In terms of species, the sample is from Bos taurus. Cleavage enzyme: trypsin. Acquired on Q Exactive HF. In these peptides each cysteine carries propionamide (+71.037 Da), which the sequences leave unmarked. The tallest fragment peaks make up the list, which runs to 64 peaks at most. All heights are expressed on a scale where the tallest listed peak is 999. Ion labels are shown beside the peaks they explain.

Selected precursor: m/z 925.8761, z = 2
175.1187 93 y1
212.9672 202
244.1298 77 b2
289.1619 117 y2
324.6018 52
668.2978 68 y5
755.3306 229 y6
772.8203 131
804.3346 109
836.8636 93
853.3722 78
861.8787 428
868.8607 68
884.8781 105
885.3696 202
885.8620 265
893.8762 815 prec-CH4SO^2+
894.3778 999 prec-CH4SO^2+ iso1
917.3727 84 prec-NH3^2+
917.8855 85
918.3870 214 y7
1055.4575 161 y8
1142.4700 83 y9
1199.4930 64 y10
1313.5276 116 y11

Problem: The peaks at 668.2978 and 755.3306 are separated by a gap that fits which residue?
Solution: Gap of 87.0328 observed, consistent with residue mass 87.0320 for serine (S).

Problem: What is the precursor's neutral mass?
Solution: Applying (m/z − 1.00728) × 2 yields 1849.738 Da.

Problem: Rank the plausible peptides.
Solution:
- DKM[Oxidation]M[Oxidation]NGSHYSYSENR, probability 0.99

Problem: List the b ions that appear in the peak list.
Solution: b2.

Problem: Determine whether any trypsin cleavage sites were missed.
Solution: 1, after K2.